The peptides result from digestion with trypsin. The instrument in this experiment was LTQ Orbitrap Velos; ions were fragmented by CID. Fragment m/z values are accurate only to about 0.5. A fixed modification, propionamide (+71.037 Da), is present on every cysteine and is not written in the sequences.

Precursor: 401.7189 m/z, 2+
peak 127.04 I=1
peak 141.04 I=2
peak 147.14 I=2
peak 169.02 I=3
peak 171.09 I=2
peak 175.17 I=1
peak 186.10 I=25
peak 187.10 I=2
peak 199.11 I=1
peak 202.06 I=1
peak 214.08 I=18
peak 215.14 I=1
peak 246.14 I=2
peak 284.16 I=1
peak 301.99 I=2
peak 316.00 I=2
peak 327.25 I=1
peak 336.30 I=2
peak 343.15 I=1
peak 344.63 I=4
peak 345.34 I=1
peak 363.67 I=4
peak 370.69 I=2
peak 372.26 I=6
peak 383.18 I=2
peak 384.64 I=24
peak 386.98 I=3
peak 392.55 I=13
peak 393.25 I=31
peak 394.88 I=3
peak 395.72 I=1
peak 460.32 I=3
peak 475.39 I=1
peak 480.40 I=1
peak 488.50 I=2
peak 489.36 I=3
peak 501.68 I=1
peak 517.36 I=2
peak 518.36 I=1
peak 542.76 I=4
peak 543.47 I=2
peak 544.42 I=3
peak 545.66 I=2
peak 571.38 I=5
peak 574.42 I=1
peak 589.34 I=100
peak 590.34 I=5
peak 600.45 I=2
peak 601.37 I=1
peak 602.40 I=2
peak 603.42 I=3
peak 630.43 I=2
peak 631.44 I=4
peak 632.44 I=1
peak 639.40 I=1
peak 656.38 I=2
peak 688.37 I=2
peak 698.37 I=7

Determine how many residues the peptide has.
Number of residues: 7.

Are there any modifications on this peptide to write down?
No reportable modification.

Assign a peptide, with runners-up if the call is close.
NVEDVVK, firm

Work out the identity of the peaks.
186.10 = a2 | 214.08 = b2 | 392.55 = precursor-H2O^2+ | 460.32 = y4 | 571.38 = y5-H2O | 589.34 = y5 | 590.34 = y5 iso1 | 688.37 = y6